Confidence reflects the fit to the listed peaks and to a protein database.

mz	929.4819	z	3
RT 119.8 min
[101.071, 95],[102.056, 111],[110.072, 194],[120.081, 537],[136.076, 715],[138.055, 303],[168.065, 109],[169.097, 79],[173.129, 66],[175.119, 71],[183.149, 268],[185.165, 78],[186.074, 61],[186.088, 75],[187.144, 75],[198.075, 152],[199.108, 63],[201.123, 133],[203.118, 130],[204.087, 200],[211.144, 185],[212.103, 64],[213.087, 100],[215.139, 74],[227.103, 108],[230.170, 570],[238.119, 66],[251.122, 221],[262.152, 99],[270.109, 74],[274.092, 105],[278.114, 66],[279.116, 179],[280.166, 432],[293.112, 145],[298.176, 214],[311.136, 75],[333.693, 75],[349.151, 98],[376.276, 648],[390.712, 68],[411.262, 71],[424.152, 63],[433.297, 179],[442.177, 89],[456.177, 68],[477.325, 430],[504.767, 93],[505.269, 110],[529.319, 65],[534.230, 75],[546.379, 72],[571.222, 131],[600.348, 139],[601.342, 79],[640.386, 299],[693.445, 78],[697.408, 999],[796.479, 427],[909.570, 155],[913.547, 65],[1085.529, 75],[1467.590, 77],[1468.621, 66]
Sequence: FMYEYSINYGQAPLSLLVGYTK[TMT6plex] (90%)
Modified residues: a TMT 6/10/11-plex tag on K22
Monoisotopic mass: 2785.4240 Da
Matched intensity: 67%
Backbone bonds with an ion: 8 of 21
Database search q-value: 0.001
Source protein: Vitamin D-binding protein (GC, A0A8P0TJY2)
Protein's organism: Canis lupus
Neutral mass: 2785.424 Da
Stretches of unproven order: F1-M2, Y5-L17
Peak annotations: 101.071 [imm Q]; 102.056 [imm E]; 120.081 [imm F]; 136.076 [imm Y]; 169.097 [internal AP]; 173.129 [internal SI-CO]; 183.149 [internal PL-CO]; 186.088 [internal GQ]; 201.123 [internal SI]; 211.144 [internal PL]; 230.170 [tag ion]; 251.122 [a2]; 278.114 [internal NY]; 279.116 [b2]; 280.166 [internal PLS-H2O]; 293.112 [internal YE]; 298.176 [internal PLS]; 349.151 [internal YGQ]; 376.276 [y1]; 411.262 [internal PLSL]; 424.152 [internal MYE]; 442.177 [b3]; 456.177 [internal YEY]; 477.325 [y2]; 571.222 [b4]; 640.386 [y3]; 697.408 [y4]; 796.479 [y5]

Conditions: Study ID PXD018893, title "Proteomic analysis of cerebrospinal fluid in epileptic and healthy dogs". Material from Canis lupus familiaris was analysed. Recorded for this sample: material: cerebrospinal fluid. enzyme=trypsin. For these measurements the instrument was Q Exactive Plus.